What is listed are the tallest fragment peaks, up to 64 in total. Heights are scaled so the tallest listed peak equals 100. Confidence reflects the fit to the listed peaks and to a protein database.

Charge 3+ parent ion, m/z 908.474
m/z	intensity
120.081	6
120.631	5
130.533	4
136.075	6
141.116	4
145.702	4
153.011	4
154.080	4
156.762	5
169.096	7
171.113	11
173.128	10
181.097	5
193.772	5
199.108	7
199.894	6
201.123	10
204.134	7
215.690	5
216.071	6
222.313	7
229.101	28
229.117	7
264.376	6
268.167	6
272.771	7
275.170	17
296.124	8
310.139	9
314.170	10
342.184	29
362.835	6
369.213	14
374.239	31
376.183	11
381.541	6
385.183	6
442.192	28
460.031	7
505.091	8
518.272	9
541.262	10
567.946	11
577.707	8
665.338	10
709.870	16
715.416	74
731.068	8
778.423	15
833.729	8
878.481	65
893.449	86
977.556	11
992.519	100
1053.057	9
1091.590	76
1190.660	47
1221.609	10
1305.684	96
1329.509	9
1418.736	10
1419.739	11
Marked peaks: imm F at 120.081, imm Y at 136.075, int VA at 171.113, int PT-H2O at 181.097, int PT at 199.108, int LD-CO at 201.123, y2 at 204.134, int PM at 229.101, int LD at 229.117, y3 at 275.170, int DVV at 314.170, int PMI at 342.184, y4 at 374.239, int FLD at 376.183, int PTEN at 442.192, b4 at 518.272, int PTENV at 541.262, b5 at 665.338, y13²⁺ at 709.870, y7 at 715.416, b6 at 778.423, y8 at 878.481, b7 at 893.449, y9 at 977.556, b8 at 992.519, b9 at 1091.590, b10 at 1190.660, b11 at 1305.684, y13 at 1418.736, y13 iso1 at 1419.739
Candidate sequences: {"DRFVFLDVVVDPTENVYPMIVAGK": 0.99}
Modified residues: none | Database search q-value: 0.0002 | Source protein: Acetolactate synthase (THSYN_25725, A0A2K8UH91) | Protein positions: 535-558 | Species: Candidatus Thiodictyon | Measured neutral mass: 2722.400 Da | Residues whose order the peaks leave open: D1-V4, P12-N15, P18-I20, G23-K24

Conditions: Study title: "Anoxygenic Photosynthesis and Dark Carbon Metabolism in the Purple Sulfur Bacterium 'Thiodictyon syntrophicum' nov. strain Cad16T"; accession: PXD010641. Source species: Candidatus Thiodictyon syntrophicum str. Cad16. Purple sulfur bacterium str. Cad16T cultures were incubated in dialysis bags in the Lake Cadagno chemocline for three months. Samples were taken during day (light) and night (dark) to compare the proteome by label-free quantitative proteomics. Sample details: strain: Cad16T; genome: GCA_002813775.1; material: cells from in situ dialysis bag culture; medium: autotrophic Pfennig's medium II; setting: Lake Cadagno chemocline, in situ. Peptides were produced with trypsin as the protease. How were the spectra acquired? On Q Exactive, using HCD.